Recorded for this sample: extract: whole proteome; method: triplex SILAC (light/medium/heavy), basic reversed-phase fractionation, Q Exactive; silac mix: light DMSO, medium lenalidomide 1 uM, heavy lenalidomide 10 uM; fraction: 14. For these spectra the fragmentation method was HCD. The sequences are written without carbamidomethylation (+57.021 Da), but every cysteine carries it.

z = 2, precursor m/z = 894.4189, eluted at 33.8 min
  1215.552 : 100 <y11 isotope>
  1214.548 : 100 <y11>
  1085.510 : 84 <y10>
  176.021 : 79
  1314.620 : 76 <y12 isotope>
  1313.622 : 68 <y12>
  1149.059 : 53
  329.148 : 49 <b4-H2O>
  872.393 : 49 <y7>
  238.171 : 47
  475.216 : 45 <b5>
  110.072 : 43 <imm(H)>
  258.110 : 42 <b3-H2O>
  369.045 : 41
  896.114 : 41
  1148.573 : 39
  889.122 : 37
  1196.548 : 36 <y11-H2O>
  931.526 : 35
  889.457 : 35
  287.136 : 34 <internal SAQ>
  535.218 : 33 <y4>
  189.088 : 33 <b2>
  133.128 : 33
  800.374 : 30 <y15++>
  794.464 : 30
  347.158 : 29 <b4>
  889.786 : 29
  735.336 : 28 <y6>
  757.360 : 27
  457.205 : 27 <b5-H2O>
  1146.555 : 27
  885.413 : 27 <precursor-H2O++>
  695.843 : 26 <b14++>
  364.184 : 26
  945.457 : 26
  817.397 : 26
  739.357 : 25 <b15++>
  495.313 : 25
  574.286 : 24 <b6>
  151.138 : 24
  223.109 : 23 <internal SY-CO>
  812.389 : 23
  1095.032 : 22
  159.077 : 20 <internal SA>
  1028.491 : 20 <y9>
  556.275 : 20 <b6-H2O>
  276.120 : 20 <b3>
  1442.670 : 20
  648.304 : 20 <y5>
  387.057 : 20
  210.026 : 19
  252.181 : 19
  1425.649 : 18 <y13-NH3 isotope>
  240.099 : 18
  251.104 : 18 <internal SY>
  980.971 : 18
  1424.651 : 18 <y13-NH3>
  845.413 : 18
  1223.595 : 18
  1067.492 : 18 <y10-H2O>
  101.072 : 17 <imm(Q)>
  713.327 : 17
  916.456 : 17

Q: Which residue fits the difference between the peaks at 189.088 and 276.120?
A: Observed difference: 87.032. Matching residue: serine (S). Residue mass: 87.032.

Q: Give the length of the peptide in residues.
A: Number of residues: 17.

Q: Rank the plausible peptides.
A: {"TSSAQVEGGVHSLHSYE": "99%"}

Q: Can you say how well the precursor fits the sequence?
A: That is an error of +6.2 ppm, since the calculated m/z is 894.4134.

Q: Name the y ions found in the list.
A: y4, y5, y6, y7, y9, y10, y11, y12 and y15.